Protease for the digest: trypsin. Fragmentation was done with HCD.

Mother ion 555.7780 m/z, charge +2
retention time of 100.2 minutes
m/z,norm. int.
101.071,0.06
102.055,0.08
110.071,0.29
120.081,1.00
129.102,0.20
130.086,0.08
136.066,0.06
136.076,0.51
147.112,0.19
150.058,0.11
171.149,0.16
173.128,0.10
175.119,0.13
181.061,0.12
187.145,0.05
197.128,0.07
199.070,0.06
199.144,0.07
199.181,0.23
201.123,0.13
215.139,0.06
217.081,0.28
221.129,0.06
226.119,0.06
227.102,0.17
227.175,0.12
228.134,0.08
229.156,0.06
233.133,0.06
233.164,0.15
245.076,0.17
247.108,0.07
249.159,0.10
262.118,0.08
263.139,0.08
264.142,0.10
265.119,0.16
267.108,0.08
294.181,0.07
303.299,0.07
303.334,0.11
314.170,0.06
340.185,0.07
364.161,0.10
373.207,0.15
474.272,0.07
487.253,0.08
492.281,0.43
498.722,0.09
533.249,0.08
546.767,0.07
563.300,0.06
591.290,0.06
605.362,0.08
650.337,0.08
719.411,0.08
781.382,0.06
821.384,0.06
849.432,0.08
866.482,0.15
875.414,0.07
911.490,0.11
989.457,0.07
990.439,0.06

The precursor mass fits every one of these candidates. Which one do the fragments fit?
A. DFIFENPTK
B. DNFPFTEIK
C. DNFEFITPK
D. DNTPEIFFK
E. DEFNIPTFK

The answer is E. Matching b and y ions: 1 for A, 1 for B, 2 for C, 2 for D and 7 for E.

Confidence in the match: very high, 99%
Marked peaks: 120.081 -> imm. F; 492.281 -> y4; 217.081 -> a2; 129.102 -> y1-H2O; 147.112 -> y1; 245.076 -> b2; 866.482 -> y7; 102.055 -> imm. E; 130.086 -> y1-NH3; 605.362 -> y5; 719.411 -> y6; 474.272 -> y4-H2O; 294.181 -> y2; 546.767 -> precursor-H2O++